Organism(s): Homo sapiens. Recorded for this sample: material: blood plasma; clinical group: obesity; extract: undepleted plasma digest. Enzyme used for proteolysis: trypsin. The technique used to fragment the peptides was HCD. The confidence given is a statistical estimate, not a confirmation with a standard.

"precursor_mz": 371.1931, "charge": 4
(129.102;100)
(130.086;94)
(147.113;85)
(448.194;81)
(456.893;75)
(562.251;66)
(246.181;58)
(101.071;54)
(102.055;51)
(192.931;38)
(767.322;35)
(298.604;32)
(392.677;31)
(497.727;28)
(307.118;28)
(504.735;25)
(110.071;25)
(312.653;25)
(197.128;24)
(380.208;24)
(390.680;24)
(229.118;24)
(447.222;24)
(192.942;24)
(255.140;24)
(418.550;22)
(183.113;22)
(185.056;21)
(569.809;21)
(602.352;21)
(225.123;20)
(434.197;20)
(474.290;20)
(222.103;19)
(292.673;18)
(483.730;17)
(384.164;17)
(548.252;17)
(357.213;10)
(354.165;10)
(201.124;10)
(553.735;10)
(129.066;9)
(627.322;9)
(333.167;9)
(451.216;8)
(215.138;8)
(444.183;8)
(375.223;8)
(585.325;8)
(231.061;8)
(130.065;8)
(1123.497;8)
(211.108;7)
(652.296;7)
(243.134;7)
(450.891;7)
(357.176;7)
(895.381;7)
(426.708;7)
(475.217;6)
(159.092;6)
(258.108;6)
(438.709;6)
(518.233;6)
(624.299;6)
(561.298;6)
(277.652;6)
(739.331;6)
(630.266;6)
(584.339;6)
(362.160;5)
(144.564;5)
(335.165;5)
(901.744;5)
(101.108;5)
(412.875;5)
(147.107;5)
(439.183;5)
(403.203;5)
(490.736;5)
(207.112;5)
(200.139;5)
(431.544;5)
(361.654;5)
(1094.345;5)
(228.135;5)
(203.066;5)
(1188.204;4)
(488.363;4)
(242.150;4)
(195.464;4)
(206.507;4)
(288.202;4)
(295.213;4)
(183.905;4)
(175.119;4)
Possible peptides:
1) LDDGRWHQVEVK - 99%
PTMs: none
Calculated mass: 1480.7423 Da
Explained intensity: 47%
Source protein: Sex hormone-binding globulin (SHBG, P04278)
Organism: Homo sapiens
Neutral mass: 1480.743 Da
Order taken from the database: G4-H7
Matched peaks:
y1 +K	147.113
y2 +V	246.181
y3 +E	375.223
y4 +V	474.290
y5 +Q	602.352
y9^2	569.809
y9^3	380.208
y10^2 +D	627.322
y10^3	418.550
y11^3 +D	456.893
b2 +LD	229.118
b8^2	504.735
y1-H2O	129.102
y1-NH3	130.086
y3-H2O	357.213
y5-H2O	584.339
y5-NH3	585.325
y5-H2O^2	292.673
y9-NH3^2	561.298
b2-H2O	211.108
a2	201.124
internal QVE	357.176
internal DDGR	444.183
imm. Q	101.071
imm. K	101.108
imm. E	102.055
imm. H	110.071
imm. W	159.092